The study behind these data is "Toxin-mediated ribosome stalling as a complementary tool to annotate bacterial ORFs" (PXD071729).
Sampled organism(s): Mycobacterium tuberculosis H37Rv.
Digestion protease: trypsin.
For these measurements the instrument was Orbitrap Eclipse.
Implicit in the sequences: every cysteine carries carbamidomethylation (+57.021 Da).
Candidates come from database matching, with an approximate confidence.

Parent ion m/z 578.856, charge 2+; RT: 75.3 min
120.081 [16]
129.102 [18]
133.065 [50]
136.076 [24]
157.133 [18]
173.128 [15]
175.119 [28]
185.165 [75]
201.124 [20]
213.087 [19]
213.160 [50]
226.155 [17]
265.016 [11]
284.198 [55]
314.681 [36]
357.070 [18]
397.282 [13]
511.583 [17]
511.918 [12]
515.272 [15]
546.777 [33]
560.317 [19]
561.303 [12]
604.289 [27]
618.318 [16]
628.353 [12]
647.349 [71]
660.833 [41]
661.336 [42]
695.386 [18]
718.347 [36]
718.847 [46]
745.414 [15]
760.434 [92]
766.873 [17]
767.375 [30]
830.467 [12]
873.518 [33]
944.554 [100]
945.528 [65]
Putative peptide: IVAILSSAQVR
Estimated probability: 0.99
Modified residues: none
Explained intensity: 45%
Backbone bonds with an ion: 6 of 10
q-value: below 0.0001
Source protein: Arginine repressor (argR, P9WPY9)
Location: 25-35
Residues the ladder does not order: I1-V2, S7-V10
Identified fragments: 173.128 -> int(LS-28) | 175.119 -> y1 | 185.165 -> a2 | 201.124 -> int(LS) | 213.160 -> b2 | 284.198 -> b3 | 397.282 -> b4 | 560.317 -> y5 | 647.349 -> y6 | 760.434 -> y7 | 873.518 -> y8 | 944.554 -> y9